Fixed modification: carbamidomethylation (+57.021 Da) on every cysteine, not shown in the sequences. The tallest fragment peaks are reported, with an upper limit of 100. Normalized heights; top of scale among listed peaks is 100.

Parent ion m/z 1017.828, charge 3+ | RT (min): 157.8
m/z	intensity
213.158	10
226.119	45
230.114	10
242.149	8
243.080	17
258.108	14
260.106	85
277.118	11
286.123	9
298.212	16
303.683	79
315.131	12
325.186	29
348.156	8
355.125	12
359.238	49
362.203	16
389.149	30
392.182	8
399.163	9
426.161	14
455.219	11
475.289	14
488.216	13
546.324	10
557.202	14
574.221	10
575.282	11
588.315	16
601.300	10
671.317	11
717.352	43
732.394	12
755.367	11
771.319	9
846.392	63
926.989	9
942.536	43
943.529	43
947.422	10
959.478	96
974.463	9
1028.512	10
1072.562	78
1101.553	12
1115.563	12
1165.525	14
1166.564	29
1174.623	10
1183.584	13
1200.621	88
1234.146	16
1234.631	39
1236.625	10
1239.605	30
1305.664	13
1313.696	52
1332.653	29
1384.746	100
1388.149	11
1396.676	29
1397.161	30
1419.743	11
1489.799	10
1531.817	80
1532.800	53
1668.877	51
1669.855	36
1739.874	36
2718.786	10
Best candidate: MQENAFEFSDIAHFAIQILEENDAIR
Confidence in the match: 0.90
Other candidates: none
Modified residues: none
Intensity explained: 57%
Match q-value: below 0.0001
Species: Streptococcus mutans
Precursor neutral mass: 3050.462 Da
Matched peaks:
1384.746 y12
959.478 y8
1200.621 y10
260.106 b2
1531.817 y13
1072.562 y9
846.392 y7
1313.696 y11
1668.877 y14
359.238 y3
717.352 y6
1739.874 y15
1239.605 y21^2
389.149 b3
1396.676 y24^2
243.080 b2-NH3
588.315 y5
258.108 internal QE
557.202 b5-NH3
1183.584 y10-NH3
315.131 internal ENA
1101.553 y19^2
277.118 internal FE
1388.149 y24-NH3^2
230.114 internal QE-CO
574.221 b5
926.989 y16^2
348.156 internal AFE
242.149 internal IQ

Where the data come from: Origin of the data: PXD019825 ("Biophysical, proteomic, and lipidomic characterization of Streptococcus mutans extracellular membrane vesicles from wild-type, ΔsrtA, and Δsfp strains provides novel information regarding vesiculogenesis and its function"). The analysed material came from Streptococcus mutans serotype C. The sample: material: cytoplasmic membrane; medium: Terleckyj defined medium; genotype: wild type. The peptides result from digestion with trypsin. MS instrument: Q Exactive HF.